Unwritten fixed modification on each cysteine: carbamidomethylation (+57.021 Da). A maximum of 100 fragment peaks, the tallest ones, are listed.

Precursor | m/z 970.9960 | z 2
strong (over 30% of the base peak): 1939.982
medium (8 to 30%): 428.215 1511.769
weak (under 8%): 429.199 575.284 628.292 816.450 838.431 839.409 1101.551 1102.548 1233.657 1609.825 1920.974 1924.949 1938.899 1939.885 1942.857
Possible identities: {"KTDLTGSITALSTEDFNK": "60%"}
Measured neutral mass: 1939.977 Da
Matched peaks: 816.45: b8

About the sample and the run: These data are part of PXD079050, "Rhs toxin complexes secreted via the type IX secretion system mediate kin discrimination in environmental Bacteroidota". Origin (species): Chryseobacterium nematophagum. Sample details: material: culture supernatant (secreted proteins); time: overnight culture; extract: TCA precipitation. Digestion enzyme: trypsin. Mass spectrometer: timsTOF HT.